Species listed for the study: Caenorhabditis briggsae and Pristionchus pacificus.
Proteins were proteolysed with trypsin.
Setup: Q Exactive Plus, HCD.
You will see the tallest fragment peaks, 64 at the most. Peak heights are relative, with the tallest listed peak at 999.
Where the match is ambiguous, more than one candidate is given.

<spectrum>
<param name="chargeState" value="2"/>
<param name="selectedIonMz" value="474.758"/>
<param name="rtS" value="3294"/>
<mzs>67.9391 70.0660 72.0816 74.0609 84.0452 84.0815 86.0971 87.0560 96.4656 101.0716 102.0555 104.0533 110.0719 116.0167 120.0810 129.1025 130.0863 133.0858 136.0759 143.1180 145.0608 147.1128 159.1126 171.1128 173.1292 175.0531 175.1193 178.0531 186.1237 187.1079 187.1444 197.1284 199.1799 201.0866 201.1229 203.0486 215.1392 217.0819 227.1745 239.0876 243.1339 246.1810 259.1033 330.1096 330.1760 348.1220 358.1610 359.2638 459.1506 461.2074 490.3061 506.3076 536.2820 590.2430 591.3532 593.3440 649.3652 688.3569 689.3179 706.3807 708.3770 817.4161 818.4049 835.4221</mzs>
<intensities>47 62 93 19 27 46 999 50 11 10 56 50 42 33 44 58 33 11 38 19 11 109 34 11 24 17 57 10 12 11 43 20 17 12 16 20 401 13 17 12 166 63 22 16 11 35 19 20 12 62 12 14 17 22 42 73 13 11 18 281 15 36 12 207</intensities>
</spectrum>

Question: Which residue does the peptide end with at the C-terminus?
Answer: Lysine [K].

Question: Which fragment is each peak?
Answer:
- y(1)+ +K, 147.11
- y(2)+ +V, 246.18
- y(3)+ +L, 359.26
- y(4)+ +M, 490.31
- y(5)+ +T, 591.35
- y(6)+ +D, 706.38
- y(7)+ +E, 835.42
- b(2)+ +LE, 243.13
- b(3)+ +D, 358.16
- b(5)+ +TM, 590.24
- y(1)-H2O+, 129.10
- y(1)-NH3+, 130.09
- y(7)-H2O+, 817.42
- a(2)+, 215.14
- internal-DT, 217.08
- internal-DTM-H2O, 330.11
- internal-DTM, 348.12
- internal-DTML, 461.21
- V immonium, 72.08
- T immonium, 74.06
- E-H2O immonium, 84.05
- K-NH3 immonium, 84.08
- L/I immonium, 86.10
- E immonium, 102.06
- M immonium, 104.05

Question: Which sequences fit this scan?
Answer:
1) LEDTMLVK (0.99)